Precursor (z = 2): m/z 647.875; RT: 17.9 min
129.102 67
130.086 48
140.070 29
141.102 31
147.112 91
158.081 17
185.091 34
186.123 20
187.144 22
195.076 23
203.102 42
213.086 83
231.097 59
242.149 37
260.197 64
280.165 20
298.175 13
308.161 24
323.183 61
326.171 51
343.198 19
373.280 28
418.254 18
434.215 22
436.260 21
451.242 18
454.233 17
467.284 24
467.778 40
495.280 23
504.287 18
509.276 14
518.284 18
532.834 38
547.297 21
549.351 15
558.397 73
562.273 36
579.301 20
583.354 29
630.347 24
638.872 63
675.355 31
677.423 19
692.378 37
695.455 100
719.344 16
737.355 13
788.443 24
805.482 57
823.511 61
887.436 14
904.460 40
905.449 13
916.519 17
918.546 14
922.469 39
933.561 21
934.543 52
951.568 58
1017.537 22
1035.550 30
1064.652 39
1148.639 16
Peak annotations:
- y1+, 147.112
- y2+, 260.197
- y3+, 373.280
- y4+, 558.397
- y5+, 695.455
- y6+, 823.511
- y7+, 951.568
- y8+, 1064.652
- y8++, 532.834
- y9++, 583.354
- b2+, 231.097
- b6+, 737.355
- b7+, 922.469
- b8+, 1035.550
- b8++, 518.284
- b9+, 1148.639
- y1-H2O+, 129.102
- y1-NH3+, 130.086
- y7-NH3+, 934.543
- y7-NH3++, 467.778
- b2-H2O+, 213.086
- b3-H2O+, 326.171
- b4-H2O+, 454.233
- b6-H2O+, 719.344
- b7-H2O+, 904.460
- b7-NH3+, 905.449
- b8-H2O+, 1017.537
- b8-H2O++, 509.276
- a2+, 203.102
- prec-H2O++, 638.872
- internal LQ, 242.149
- internal HK(cam), 323.183
- internal TLQ, 343.198
- internal QHK(cam), 451.242
- internal HK(cam)LL, 549.351
- internal QQHK(cam), 579.301
Best match: ETLQQHK(cam)LLK, probability 90%
Modifications: carbamidomethylation on K7; Calculated monoisotopic mass: 1293.7405 Da; Cleavages seen: 9 of 9; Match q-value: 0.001; Organism: Mus musculus; Residues the ladder does not order: none

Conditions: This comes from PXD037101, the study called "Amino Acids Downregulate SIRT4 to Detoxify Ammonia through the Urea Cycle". This one is from Mus musculus. The sample: material: liver; extract: carbamyl-lysine peptide immunoenrichment. The proteins were cleaved with trypsin. The measurements used Orbitrap Fusion Lumos as the mass spectrometer and HCD for fragmentation.